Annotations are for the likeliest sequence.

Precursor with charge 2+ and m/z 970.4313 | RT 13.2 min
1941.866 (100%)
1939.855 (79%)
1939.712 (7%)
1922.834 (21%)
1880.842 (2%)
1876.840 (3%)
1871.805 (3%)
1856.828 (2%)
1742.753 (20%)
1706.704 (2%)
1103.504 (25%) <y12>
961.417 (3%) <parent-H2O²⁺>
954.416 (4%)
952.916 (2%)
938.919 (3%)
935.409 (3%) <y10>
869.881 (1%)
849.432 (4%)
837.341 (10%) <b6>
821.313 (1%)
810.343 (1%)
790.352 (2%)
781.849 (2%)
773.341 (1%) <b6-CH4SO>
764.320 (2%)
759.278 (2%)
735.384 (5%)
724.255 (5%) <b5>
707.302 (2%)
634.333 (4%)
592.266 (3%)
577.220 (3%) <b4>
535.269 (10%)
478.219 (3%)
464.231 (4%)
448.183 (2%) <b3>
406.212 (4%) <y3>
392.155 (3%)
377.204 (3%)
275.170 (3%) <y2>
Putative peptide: W[+31.9898]QTEM[+15.9949]LPAGGTDAGAMQK (toss-up)
Observed mass: 1938.848 Da

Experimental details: The sample is from Akkermansia muciniphila ATCC BAA-835. Sample conditions: strain: ATCC BAA-835; treatment: monoculture; medium: BHI base medium; material: cell pellet; time: 24 h. Digestion was done with trypsin. Measured on timsTOF Pro.